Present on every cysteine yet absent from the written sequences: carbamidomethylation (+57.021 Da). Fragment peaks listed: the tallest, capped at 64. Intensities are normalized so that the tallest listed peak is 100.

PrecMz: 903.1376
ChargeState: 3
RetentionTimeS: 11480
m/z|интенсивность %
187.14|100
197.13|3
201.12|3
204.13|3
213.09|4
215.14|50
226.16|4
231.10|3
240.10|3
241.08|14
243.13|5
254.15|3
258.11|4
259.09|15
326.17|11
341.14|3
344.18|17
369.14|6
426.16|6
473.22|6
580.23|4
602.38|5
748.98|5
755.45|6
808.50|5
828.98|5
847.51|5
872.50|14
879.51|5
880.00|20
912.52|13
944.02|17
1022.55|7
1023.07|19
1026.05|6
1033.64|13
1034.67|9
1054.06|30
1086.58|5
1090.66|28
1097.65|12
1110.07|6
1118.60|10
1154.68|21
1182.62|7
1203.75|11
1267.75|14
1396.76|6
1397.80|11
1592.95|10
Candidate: TLEEQGYQ[+0.9840]TFLEIGPKPILLGM[+15.9949]GR, 0.95
Modified residues: deamidation on Q8 and oxidation on M22
Calculated mass: 2706.3939 Da
Measured neutral mass: 2706.391 Da
Stretches of unproven order: T1-L2, G6-Y7, L11-E12, P15-K16, P17-R24
Ion assignments:
m/z 187.14: a2
m/z 197.13: b2-H2O
m/z 213.09: internal Q[+0.9840]T-H2O
m/z 215.14: b2
m/z 226.16: internal PK
m/z 231.10: internal Q[+0.9840]T
m/z 240.10: internal EQ-H2O
m/z 241.08: internal EE-H2O
m/z 243.13: internal LE
m/z 258.11: internal EQ
m/z 259.09: internal EE
m/z 326.17: b3-H2O
m/z 344.18: b3
m/z 473.22: b4
m/z 755.45: y14++
m/z 828.98: y15++
m/z 847.51: y16-CH4SO++
m/z 872.50: y8
m/z 879.51: y16++
m/z 944.02: y17++
m/z 1054.06: y19++
m/z 1097.65: y10
m/z 1154.68: y11
m/z 1182.62: y21++
m/z 1203.75: y12-CH4SO
m/z 1267.75: y12
m/z 1592.95: y15-CH4SO

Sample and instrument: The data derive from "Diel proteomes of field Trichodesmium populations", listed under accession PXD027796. Recorded for this sample: organism: Trichodesmium; material: colonies of mixed morphology; setting: open ocean surface, subtropical Atlantic; extract: SDS protein extract, tryptic digest. Proteolytic enzyme: trypsin. These spectra were measured on Q Exactive HF.